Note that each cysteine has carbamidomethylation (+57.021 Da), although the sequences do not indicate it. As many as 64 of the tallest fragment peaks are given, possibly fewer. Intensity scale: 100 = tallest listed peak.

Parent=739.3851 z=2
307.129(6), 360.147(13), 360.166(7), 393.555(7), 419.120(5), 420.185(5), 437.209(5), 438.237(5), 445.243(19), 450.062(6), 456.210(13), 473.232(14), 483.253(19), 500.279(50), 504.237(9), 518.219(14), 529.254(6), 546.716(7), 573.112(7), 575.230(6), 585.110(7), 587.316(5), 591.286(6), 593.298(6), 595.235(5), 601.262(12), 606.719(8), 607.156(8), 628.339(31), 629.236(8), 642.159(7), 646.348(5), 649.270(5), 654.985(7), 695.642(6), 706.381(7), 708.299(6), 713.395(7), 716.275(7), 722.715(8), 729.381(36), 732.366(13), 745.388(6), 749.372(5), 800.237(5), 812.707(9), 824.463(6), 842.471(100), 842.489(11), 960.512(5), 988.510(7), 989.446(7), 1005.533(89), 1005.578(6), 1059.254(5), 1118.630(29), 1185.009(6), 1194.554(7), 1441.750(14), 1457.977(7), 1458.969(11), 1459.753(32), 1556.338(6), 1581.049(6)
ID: STGNLYLTQPLDR (0.99)
Modifications: none; Molecular formula: C64H104N18O22; Theoretical neutral mass: 1476.7573 Da; Precursor mass error: -1.1 ppm; Bonds covered: 6 of 12; Order taken from the database: S1-N4, P10-R13
Assigned peaks:
360.15  b4
456.21  b5-NH3
473.23  b5
483.25  y4-NH3
500.28  y4
628.34  y5
729.38  y6
732.37  b7-NH3
749.37  b7
824.46  y7-H2O
842.47  y7
988.51  y8-NH3
1005.53  y8
1118.63  y9

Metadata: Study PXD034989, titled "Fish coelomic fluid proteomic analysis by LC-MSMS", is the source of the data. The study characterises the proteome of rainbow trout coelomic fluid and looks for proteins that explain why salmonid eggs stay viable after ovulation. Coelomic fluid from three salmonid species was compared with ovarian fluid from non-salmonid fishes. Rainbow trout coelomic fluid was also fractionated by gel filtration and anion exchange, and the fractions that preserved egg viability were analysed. The proteins underwent trypsin digestion. Measurements were performed with timsTOF Pro as the instrument.